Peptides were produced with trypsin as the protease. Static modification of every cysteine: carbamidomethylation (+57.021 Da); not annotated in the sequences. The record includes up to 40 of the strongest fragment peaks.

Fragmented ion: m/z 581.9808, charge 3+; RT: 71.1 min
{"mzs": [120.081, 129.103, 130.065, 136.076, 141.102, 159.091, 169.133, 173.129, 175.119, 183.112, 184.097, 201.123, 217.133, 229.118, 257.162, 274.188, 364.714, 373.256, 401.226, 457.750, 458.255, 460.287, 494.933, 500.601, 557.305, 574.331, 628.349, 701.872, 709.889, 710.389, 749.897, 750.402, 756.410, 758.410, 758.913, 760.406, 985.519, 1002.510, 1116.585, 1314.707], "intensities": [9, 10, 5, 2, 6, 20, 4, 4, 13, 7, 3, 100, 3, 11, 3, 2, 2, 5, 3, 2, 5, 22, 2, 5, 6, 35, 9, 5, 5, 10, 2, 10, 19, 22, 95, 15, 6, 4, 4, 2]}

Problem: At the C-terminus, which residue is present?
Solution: That is arginine (R).

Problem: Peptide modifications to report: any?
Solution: The answer is no.

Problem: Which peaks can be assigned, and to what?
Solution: y1 = 175.12 | y2 = 274.19 | y3 = 373.26 | y4 = 460.29 | y5 = 574.33 | y6 = 760.41 | y8 = 1002.51 | y11(2+) = 709.89 | y12(2+) = 758.41 | b2 = 229.12 | y2-NH3 = 257.16 | y5-NH3 = 557.31 | y12-NH3(2+) = 749.90 | a2 = 201.12 | int PFR = 401.23 | int PFRLNQ = 756.41 | imm. F = 120.08 | imm. W = 159.09

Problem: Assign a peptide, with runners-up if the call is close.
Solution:
- DLPFRLNQWNSVVR | high, 99%

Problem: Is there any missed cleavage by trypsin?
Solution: Missed sites: 1, after R5.